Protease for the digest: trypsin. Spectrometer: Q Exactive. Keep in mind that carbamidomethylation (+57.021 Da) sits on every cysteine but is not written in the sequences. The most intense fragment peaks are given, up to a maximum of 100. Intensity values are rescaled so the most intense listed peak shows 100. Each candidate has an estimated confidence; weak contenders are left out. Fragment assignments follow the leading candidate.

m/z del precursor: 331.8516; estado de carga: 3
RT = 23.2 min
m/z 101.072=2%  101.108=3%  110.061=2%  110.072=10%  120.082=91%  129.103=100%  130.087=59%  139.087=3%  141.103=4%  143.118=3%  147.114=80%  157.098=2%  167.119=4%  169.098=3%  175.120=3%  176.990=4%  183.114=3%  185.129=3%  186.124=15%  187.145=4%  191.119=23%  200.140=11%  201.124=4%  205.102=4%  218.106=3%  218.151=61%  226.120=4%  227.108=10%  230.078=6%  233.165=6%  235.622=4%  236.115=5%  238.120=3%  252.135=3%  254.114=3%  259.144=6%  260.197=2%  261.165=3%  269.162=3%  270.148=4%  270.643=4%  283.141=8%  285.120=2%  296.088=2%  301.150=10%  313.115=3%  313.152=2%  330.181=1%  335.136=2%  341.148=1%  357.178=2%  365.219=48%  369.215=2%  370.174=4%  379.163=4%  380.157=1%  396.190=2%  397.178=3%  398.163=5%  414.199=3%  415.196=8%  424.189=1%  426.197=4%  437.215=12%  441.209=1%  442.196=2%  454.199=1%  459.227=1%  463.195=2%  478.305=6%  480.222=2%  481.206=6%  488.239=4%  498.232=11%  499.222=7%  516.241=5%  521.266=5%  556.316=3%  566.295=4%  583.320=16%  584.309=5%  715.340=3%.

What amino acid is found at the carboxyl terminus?
Lysine (K)

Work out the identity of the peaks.
147.114 = y(1)+; 218.151 = y(2)+; 365.219 = y(3)+; 183.114 = y(3)++; 478.305 = y(4)+; 270.148 = y(7)+++; 186.124 = b(2)+; 301.150 = b(3)+; 415.196 = b(4)+; 516.241 = b(5)+; 129.103 = y(1)-H2O+; 130.087 = y(1)-NH3+; 200.140 = y(2)-H2O+; 201.124 = y(2)-NH3+; 169.098 = b(2)-NH3+; 283.141 = b(3)-H2O+; 498.232 = b(5)-H2O+; 499.222 = b(5)-NH3+; 230.078 = int DN; 101.108 = Imm-K; 120.082 = Imm-F

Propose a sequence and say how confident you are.
GKDNTLFAK
Probability correct: 99%